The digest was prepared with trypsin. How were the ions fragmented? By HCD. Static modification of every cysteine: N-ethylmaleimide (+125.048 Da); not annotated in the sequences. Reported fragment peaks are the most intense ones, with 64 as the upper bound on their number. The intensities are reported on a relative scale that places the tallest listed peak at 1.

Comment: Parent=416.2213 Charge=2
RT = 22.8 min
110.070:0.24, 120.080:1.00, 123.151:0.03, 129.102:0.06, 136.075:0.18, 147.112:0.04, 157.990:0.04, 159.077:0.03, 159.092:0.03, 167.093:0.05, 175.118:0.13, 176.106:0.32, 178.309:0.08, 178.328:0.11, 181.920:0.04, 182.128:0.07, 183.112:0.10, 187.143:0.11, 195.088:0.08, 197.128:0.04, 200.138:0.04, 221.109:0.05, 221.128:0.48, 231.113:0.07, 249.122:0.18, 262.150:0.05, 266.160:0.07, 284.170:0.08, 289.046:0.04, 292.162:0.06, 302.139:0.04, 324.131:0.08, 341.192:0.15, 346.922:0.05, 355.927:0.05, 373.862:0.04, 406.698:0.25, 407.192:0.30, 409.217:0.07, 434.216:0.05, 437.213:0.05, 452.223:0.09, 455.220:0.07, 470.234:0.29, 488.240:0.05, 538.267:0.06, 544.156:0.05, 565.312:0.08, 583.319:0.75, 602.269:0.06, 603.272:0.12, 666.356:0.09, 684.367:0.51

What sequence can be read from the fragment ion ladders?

In neutral form, the 2+ precursor at m/z 416.2213 has a mass of 830.428 Da.

The y series goes from the C-terminus, and its starting value is water plus a proton (19.018):
y1 147.112: +128.094 = K
y2 284.170: +137.058 = H
y3 341.192: +57.022 = G
y4 470.234: +129.042 = E
y5 583.319: +113.085 = L/I
y6 684.367: +101.048 = T
The last y ion falls 147.07 short of MH+, which corresponds to F

With a calculated mass of 830.429 Da, FTIEGHK is the matched peptide. The masses do not tell L from I, so that choice is not read from the ladders.

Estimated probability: 0.99
Peak labels:
* 110.07 = H immonium
* 120.08 = F immonium
* 129.10 = y(1)-H2O
* 147.11 = y(1)
* 167.09 = int GH-CO
* 195.09 = int GH
* 221.13 = a(2)
* 231.11 = b(2)-H2O
* 249.12 = b(2)
* 266.16 = y(2)-H2O
* 284.17 = y(2)
* 292.16 = y(5)++
* 324.13 = int EGH
* 341.19 = y(3)
* 437.21 = int IEGH
* 452.22 = y(4)-H2O
* 470.23 = y(4)
* 565.31 = y(5)-H2O
* 583.32 = y(5)
* 666.36 = y(6)-H2O
* 684.37 = y(6)